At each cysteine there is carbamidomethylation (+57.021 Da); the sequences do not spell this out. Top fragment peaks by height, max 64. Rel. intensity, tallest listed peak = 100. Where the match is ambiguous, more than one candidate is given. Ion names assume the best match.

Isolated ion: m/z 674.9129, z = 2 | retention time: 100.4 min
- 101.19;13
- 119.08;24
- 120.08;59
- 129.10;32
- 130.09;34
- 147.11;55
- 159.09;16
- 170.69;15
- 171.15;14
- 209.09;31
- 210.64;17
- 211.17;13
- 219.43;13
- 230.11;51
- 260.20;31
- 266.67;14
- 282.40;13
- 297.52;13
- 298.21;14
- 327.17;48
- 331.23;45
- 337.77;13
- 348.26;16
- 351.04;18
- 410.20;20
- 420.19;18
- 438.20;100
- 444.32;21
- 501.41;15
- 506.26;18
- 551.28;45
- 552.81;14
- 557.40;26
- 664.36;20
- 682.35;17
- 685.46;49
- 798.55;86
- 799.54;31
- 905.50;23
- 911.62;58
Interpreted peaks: [(147.11, "y1"), (260.20, "y2"), (331.23, "y3"), (444.32, "y4"), (557.40, "y5"), (685.46, "y6"), (798.55, "y7"), (911.62, "y8"), (209.09, "b2"), (438.20, "b4"), (551.28, "b5"), (664.36, "b6"), (905.50, "b8"), (129.10, "y1-H2O"), (130.09, "y1-NH3"), (420.19, "b4-H2O"), (410.20, "a4"), (230.11, "internal TQ"), (298.21, "internal LLA"), (327.17, "internal PTQ")]
Putative IDs:
#1 [-17.0265]-QPTQLLQLLALK | 0.99
Modifications: cyclisation to pyroglutamate on the N-terminus; Theoretical neutral mass: 1347.8126 Da; Share of listed intensity explained: 69%; Bonds covered: 9 of 11; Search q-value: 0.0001

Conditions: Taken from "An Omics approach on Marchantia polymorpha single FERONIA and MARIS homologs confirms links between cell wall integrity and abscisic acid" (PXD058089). The origin of the sample is Marchantia polymorpha. Sample details: run type: fraction series; material: thallus with rhizoids; pooled conditions: Tak-1, Tak-2, Mpfer-1, Mpmri-1; extract: strong cation exchange fractionation; fraction: SCX fraction 7. Peptides were produced with trypsin as the protease. Instrument: Q Exactive Plus (fragmentation by HCD).